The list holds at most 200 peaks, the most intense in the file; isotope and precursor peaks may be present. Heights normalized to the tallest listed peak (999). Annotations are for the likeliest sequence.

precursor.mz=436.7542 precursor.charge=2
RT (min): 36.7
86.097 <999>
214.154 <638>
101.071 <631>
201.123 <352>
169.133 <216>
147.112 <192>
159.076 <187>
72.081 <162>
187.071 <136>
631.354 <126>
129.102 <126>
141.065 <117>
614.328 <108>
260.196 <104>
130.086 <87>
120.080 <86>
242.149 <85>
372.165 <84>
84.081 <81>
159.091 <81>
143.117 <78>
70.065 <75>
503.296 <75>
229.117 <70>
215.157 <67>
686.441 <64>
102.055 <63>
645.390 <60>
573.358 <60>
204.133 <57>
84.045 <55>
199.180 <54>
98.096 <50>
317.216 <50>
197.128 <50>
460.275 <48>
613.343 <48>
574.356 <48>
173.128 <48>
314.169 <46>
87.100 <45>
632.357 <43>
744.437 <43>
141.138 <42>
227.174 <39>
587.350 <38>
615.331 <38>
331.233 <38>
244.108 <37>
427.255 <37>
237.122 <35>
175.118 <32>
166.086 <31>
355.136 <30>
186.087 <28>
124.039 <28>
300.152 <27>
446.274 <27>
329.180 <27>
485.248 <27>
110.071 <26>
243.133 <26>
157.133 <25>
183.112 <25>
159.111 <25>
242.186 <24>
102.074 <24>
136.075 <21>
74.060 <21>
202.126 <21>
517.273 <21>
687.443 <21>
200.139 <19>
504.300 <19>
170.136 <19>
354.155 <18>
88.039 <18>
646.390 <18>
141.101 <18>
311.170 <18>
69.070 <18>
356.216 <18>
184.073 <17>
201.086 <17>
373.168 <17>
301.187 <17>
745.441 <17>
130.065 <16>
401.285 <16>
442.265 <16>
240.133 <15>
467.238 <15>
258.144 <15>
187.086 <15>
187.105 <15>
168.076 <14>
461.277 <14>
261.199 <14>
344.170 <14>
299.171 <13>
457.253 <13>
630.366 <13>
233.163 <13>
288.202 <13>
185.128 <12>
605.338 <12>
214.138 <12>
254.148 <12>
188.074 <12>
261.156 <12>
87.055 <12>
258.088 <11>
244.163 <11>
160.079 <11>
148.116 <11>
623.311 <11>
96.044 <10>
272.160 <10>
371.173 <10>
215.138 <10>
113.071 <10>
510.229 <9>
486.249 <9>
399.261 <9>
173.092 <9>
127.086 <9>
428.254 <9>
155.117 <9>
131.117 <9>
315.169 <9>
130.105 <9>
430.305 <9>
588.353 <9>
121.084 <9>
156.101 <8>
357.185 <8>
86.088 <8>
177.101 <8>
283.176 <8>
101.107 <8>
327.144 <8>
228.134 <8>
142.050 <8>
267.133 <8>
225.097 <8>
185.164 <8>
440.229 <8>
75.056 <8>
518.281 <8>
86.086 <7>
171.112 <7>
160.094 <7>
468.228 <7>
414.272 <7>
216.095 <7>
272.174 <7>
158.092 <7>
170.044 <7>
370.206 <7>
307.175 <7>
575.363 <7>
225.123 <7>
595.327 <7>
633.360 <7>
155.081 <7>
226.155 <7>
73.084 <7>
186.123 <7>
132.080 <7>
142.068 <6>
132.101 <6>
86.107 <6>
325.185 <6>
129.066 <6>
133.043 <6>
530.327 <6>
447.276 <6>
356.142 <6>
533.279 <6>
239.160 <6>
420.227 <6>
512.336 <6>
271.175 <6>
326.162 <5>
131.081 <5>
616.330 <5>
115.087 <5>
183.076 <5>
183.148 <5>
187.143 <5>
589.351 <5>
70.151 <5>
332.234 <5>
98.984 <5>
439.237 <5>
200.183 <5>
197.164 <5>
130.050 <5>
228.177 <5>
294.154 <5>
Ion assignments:
ion	m/z
immonium L/I	86.097
a2	214.154
a1	101.071
y1	147.112
y5	631.354
y1-H2O	129.102
y5-NH3	614.328
y2	260.196
y1-NH3	130.086
b2	242.149
int. QGW	372.165
immonium K-NH3	84.081
immonium W	159.091
y4	503.296
a2 isotope	215.157
immonium Q-NH3	84.045
immonium L/I isotope	87.100
y5 isotope	632.357
y6	744.437
y5-NH3 isotope	615.331
int. GW	244.108
int. QG	186.087
y3	446.274
int. IQGW	485.248
y2-H2O	242.186
a1 isotope	102.074
y4 isotope	504.300
int. QGW isotope	373.168
y6 isotope	745.441
y2 isotope	261.199
int. IQG	299.171
y1 isotope	148.116
int. IQGW isotope	486.249
immonium K	101.107
immonium W isotope	160.094
int. QG-CO	158.092
b3	370.206
y5 2nd isotope	633.360
b1	129.066
y3 isotope	447.276
y5-NH3 2nd isotope	616.330
Peptide matches:
1. [+57.0215]-AIQGWLK, 0.85
Formula: C41H65N11O10; Theoretical neutral mass: 871.4916 Da; Precursor mass error: +2.6 ppm; Bonds covered: 6 of 6; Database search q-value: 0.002; Measured neutral mass: 871.494 Da

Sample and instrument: Sample conditions: genotype: wild type; material: liver. Peptides were generated by digestion with trypsin. Fragmentation type: HCD.